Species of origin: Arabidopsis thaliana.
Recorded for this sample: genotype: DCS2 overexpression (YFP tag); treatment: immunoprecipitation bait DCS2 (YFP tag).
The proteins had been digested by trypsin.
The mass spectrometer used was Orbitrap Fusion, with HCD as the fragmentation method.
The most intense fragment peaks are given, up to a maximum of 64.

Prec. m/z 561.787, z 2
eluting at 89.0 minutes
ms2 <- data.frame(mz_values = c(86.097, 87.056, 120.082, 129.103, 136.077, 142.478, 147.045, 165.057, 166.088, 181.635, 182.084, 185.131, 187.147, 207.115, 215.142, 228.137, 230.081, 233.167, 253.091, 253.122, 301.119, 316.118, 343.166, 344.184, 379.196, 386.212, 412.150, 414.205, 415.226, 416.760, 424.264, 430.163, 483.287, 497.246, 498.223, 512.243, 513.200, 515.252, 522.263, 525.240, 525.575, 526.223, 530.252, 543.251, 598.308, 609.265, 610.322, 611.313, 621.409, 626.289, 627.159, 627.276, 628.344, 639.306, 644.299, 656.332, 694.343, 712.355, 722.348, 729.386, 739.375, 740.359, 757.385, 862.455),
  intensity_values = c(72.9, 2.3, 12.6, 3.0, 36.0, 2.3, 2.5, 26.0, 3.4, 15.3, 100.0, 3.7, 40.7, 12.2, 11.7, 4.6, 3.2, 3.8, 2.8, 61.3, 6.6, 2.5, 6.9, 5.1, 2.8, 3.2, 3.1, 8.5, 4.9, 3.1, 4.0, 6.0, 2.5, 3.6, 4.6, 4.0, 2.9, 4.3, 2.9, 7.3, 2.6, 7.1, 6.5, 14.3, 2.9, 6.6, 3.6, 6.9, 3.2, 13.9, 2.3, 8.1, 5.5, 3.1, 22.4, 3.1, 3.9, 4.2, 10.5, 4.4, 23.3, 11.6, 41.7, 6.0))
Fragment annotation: 182.084: y1, 253.122: y2, 215.142: b2, 344.184: b3, 415.226: b4, 530.252: b5, 644.299: b6, 757.385: b7, 512.243: b5-18, 626.289: b6-18, 627.276: b6-17, 739.375: b7-18, 740.359: b7-17, 187.147: a2, 729.386: a7, 185.131: internal IA, 228.137: internal NL, 230.081: internal DN, 301.119: internal ADN, 316.118: internal EAD, 343.166: internal DNL, 414.205: internal ADNL, 430.163: internal EADN, 86.097: Imm-L/I, 87.056: Imm-N, 136.077: Imm-Y
Ranked matches: {"TIEADNLIAY": "99%"}
Mods: none | Chemical formula: C50H79N11O18 | Calculated mass: 1121.5605 Da | Bonds covered: 8 of 9 | Neutral mass: 1121.559 Da | Peptide ends: one end was not made by the enzyme | Order not fixed by the main ion series: T1-I2